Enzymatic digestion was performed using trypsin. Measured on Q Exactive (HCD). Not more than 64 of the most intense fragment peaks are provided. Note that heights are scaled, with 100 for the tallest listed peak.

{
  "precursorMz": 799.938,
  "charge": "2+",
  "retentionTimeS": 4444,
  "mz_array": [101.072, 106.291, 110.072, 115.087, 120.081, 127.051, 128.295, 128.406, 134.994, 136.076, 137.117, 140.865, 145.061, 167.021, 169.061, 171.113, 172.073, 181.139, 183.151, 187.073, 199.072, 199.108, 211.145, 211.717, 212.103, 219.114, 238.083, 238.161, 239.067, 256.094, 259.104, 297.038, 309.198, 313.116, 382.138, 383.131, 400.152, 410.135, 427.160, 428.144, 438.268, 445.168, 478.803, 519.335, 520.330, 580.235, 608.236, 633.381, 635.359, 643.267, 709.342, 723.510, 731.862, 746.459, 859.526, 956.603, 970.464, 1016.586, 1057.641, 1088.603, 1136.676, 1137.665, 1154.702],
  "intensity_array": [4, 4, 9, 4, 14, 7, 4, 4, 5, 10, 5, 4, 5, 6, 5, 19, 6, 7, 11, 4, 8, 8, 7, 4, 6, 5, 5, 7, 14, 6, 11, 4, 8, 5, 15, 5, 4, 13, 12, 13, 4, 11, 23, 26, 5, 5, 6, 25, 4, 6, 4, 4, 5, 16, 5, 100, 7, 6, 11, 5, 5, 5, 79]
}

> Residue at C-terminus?
Arginine (R).

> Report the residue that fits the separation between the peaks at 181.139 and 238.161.
The gap amounts to 57.022; the matching residue is glycine (G) at residue mass 57.021.

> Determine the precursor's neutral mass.
A neutral mass of 1597.861 Da follows from (m/z − 1.00728) × 2.

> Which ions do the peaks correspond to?
181.139 = y1; 238.161 = y2; 309.198 = y3; 519.335 = y5; 633.381 = y6; 746.459 = y7; 956.603 = y9; 478.803 = y9++; 1057.641 = y10; 1154.702 = y11; 187.073 = b2; 445.168 = b5; 643.267 = b7; 520.330 = y10-H2O++; 1136.676 = y11-H2O; 1137.665 = y11-NH3; 169.061 = b2-H2O; 256.094 = b3-H2O; 313.116 = b4-H2O; 427.160 = b5-H2O; 428.144 = b5-NH3; 127.051 = int(GS-H2O); 145.061 = int(GS); 171.113 = int(PT-CO); 172.073 = int(GN); 183.151 = int(PL-CO); 199.108 = int(PT); 211.145 = int(PL); 212.103 = int(NP); 259.104 = int(SGN); 438.268 = int(PLIN)

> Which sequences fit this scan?
EGSGNPTPLINPLAGR[+6.0201]
Assignment confidence: firm